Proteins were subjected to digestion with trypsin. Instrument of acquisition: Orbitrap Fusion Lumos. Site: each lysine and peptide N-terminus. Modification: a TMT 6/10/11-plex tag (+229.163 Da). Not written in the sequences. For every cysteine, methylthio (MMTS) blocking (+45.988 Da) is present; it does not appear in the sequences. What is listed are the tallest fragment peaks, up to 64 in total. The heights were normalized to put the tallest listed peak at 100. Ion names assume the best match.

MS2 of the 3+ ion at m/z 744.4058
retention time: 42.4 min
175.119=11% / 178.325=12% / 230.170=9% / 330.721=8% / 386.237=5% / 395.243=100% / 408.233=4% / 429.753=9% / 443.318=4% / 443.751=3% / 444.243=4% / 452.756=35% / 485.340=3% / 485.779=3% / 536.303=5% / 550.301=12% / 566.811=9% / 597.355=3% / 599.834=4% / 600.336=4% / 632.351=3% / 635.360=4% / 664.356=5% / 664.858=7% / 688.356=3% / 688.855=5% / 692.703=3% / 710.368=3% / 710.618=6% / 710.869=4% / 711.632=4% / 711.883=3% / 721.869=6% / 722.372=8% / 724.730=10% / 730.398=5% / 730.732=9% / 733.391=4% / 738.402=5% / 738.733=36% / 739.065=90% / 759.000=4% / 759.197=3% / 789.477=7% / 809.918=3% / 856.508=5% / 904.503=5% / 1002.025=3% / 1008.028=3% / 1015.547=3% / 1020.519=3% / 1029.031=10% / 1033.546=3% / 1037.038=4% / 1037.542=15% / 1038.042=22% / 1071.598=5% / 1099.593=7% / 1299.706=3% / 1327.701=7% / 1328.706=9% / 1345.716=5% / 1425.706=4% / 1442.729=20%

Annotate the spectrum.
175.119,y1 +R
330.721,y3++ +QK
789.477,y4 +E
395.243,y4++
904.503,y5 +N(deam)
452.756,y5++
1033.546,y6 +E
566.811,y7++ +V
688.356,y9++ +NE
485.340,b2 +VR
856.508,b5 +ELE
485.779,b6++ +N
1099.593,b7 +E
550.301,b7++
599.834,b8++ +V
1327.701,b9 +E
664.356,b9++
1442.729,b10 +N(deam)
721.869,b10++
386.237,y4-H2O++
443.751,y5-H2O++
444.243,y5-NH3++
597.355,b3-NH3
1425.706,b10-NH3
1071.598,a7
1299.706,a9
738.402,parent-H2O+++
738.733,parent-NH3+++
730.398,int. N(deam)EQK
230.170,cleaved tag
600.336,b8++ 13C
664.858,b9++ 13C
688.855,y9++ 13C
722.372,b10++ 13C
739.065,parent-NH3+++ 13C
1328.706,b9 13C

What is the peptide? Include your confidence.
{"VRELENEVEN(deam)EQKR": 0.99}

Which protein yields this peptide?
Myosin-4 (Myh4, Q5SX39), residues 1823 to 1836.